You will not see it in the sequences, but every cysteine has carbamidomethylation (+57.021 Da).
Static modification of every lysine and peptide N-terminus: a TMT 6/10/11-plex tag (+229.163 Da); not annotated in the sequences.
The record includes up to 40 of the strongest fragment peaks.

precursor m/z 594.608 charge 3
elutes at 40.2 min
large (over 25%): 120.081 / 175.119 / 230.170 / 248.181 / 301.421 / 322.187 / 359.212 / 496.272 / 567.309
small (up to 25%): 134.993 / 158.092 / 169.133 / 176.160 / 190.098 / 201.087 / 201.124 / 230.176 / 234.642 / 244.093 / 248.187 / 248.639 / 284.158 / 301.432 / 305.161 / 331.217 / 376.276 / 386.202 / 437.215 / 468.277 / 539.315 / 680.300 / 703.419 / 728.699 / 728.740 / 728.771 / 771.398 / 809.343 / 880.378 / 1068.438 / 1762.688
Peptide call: Q[Deamidated]HAFGMAENEDFR [near certain, 99%]
Formula: C74[13C]4H113N20[15N]O25S; Bond coverage: 11 of 12; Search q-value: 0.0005; Neutral mass: 1780.802 Da
Peak assignments: 120.081 = immonium F | 158.092 = y1-NH3+ | 175.119 = y1+ | 201.087 = internal-AE | 230.170 = tag ion | 244.093 = internal-EN | 248.639 = b2++ | 284.158 = b3++ | 305.161 = y2-NH3+ | 322.187 = y2+ | 331.217 = a1+ | 359.212 = b1+ | 386.202 = b5++ | 437.215 = y3+ | 468.277 = a2+ | 496.272 = b2+ | 539.315 = a3+ | 567.309 = b3+ | 680.300 = y5+ | 771.398 = b5+ | 809.343 = y6+ | 880.378 = y7+ | 1068.438 = y9+

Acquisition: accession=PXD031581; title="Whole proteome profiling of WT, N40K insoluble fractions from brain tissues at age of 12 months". The sample derives from Mus musculus. Conditions of this sample: run type: fraction series; material: hippocampus; time: 12 months of age; extract: RIPA-insoluble fraction (8 M urea, 2% SDS); tmt mix: wild type and N40K transgenic; fraction: 25. Proteins were proteolysed with trypsin. Spectra were recorded on Q Exactive HF using HCD fragmentation.